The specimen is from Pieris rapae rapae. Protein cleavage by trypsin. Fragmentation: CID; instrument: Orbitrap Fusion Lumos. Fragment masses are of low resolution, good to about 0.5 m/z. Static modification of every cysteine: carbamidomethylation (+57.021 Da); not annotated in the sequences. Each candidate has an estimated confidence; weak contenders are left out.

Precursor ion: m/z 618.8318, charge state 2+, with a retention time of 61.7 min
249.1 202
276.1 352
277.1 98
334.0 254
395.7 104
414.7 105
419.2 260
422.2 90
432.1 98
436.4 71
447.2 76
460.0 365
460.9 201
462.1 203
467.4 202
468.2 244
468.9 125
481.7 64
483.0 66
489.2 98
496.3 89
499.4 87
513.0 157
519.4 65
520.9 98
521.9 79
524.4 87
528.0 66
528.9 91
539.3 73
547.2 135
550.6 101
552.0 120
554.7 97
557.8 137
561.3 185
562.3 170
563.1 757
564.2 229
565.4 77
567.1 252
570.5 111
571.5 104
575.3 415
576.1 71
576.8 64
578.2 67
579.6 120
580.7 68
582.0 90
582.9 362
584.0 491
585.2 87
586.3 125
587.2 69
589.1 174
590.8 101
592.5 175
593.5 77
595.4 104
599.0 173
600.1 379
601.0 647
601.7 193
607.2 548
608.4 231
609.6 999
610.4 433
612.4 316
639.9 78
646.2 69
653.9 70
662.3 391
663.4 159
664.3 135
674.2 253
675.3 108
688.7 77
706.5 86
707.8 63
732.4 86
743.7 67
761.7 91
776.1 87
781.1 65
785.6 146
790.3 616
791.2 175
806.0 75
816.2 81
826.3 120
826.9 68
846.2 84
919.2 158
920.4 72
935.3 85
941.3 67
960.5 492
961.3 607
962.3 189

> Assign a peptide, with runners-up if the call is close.
LYGLQVTADTR
Reliability: confident, 99%

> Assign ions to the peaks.
a2 at 249.1 | y2 at 276.1 | b2 at 277.1 | b3 at 334.0 | y7++ at 395.7 | a4 at 419.2 | b4 at 447.2 | y4 at 462.1 | y5 at 563.1 | y5 13C at 564.2 | b5 at 575.3 | p-H2O++ at 609.6 | y6 at 662.3 | y6 13C at 663.4 | y7 at 790.3 | y7 13C at 791.2 | y9 at 960.5 | b9 at 961.3 | b9 13C at 962.3

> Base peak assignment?
m/z 609.6 is identified as p-H2O++, representing the whole peptide after loss of water.